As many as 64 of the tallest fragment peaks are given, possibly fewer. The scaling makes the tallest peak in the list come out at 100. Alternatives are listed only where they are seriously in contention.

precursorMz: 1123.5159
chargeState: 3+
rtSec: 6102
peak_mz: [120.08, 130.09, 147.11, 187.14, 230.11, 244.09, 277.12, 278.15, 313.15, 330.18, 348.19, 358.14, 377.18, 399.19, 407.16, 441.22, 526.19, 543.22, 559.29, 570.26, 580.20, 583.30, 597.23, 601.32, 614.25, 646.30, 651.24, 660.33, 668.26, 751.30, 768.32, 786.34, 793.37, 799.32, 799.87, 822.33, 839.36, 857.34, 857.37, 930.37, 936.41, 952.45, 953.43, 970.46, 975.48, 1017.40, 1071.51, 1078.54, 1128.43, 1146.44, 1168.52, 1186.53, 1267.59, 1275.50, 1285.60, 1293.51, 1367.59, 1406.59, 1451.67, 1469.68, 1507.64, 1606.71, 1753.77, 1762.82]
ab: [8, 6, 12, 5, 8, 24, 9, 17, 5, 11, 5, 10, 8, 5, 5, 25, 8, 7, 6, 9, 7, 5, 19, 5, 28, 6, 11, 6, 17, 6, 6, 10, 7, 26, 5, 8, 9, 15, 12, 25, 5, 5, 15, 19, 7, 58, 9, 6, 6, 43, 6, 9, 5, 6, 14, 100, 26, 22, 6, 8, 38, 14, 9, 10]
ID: NENANAATALTDVTTQFVTIFESMDNEYMK
Confidence in the match: confident
Chemical formula: C144H222N36O53S2; Calculated monoisotopic mass: 3367.5224 Da; Error: +1.0 ppm; Matched intensity: 83%; Cleavages seen: 23 of 29; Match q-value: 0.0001
Fragment assignments: {"120.08": "immonium F", "130.09": "y1-17", "147.11": "y1", "230.11": "internal TQ", "244.09": "b2", "277.12": "y4-17^2", "278.15": "y2", "330.18": "internal FVT-18", "348.19": "internal FVT", "358.14": "b3", "377.18": "internal TQF", "407.16": "internal NEY", "441.22": "y3", "526.19": "b5-17", "543.22": "b5", "570.26": "y4", "597.23": "b6-17", "614.25": "b6", "668.26": "b7-17", "768.32": "b8-18", "786.34": "b8", "799.32": "y6", "839.36": "b9-18", "857.37": "b9", "930.37": "y7", "952.45": "b10-18", "953.43": "b10-17", "970.46": "b10", "1017.40": "y8", "1071.51": "b11", "1128.43": "y9-18", "1146.44": "y9", "1168.52": "b12-18", "1186.53": "b12", "1267.59": "b13-18", "1275.50": "y10-18", "1285.60": "b13", "1293.51": "y10", "1406.59": "y11", "1469.68": "b15-18", "1507.64": "y12", "1606.71": "y13", "1753.77": "y14", "1762.82": "b17"}

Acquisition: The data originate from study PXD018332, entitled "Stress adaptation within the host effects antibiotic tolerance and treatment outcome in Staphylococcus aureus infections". Sample source (organism): Staphylococcus aureus. Sample conditions: extract: insoluble protein fraction, trypsin digest. Proteins were proteolysed with trypsin. The mass spectrometer was Q Exactive.